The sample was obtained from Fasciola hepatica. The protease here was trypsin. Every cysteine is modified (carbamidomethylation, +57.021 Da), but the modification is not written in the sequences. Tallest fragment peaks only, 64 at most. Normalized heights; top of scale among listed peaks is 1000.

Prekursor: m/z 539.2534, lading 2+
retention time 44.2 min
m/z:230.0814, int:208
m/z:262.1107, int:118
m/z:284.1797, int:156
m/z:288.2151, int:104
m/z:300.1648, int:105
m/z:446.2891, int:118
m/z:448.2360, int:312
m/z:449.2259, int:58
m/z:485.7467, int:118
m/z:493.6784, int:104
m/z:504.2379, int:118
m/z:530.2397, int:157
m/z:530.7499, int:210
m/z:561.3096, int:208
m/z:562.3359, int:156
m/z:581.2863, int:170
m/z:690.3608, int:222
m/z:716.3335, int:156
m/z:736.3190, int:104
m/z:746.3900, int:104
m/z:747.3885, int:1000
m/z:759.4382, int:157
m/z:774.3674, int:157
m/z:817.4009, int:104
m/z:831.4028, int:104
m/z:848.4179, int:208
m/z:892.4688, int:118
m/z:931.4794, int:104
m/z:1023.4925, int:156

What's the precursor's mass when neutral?
1076.492 Da, found by subtracting 1.00728 from the m/z and multiplying the difference by 2.

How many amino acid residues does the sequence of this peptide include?
9 residues in total.

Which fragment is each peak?
230.0814 = b2 | 448.2360 = y3 | 530.2397 = prec-18^2 | 530.7499 = prec-17^2 | 561.3096 = y4 | 690.3608 = y5 | 747.3885 = y6 | 831.4028 = y7-17 | 848.4179 = y7

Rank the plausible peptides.
DNTGEICIR
Estimated probability: 0.99
Close rivals: none found

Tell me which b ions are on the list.
b2.

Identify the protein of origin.
long-chain-fatty-acid--CoA ligase (D915_000766, A0A4E0RKK4), residues 473 to 481.

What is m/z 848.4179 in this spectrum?
Ion y7 is the peak at m/z 848.4179: the last 7 residues (TGEICIR), charge 1+.